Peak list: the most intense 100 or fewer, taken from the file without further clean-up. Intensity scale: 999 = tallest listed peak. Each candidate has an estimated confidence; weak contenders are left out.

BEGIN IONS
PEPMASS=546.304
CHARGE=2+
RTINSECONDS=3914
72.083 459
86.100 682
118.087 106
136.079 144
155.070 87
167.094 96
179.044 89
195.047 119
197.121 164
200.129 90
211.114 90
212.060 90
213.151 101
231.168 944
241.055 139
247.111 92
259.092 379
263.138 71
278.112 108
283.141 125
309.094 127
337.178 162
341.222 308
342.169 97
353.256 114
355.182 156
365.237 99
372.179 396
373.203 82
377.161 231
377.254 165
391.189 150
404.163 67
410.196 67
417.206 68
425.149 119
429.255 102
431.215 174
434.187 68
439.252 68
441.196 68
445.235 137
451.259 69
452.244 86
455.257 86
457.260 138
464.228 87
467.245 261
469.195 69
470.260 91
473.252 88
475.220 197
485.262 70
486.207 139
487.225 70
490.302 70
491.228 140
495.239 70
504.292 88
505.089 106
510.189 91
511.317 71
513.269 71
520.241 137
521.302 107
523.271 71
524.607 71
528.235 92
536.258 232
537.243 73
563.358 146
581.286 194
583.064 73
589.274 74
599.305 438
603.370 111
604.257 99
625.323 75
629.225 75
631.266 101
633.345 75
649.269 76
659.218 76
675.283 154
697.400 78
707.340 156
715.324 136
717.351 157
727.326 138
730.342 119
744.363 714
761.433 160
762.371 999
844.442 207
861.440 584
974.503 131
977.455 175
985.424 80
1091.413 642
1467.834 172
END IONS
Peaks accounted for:
y1: 118.087
y2: 231.168
b2: 259.092
b3: 372.179
b4: 485.262
b5: 599.305
b6: 762.371
b7: 861.440
b8: 974.503
b4-18: 467.245
b5-18: 581.286
b6-18: 744.363
internal ILN: 341.222
internal EILN: 470.260
immonium V: 72.083
immonium Y: 136.079
Proposed sequence: EEILNYVLV (0.99)
Modifications: none | Formula: C51H82N10O16 | Intensity explained: 38% | Protein's organism: Homo sapiens | Neutral mass: 1090.593 Da | Residues whose order the peaks leave open: none

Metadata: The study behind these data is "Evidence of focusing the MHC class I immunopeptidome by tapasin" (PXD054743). Source species: Homo sapiens. Experimental condition: strain: LCL 721.220; material: B-lymphoblast cell line; genotype: HLA-B*44:05 with tapasin; extract: MHC class I immunoaffinity purified peptides, acid eluted; fraction: 4. Which protease was used? None; the peptides were measured undigested. These spectra were measured on TripleTOF 5600.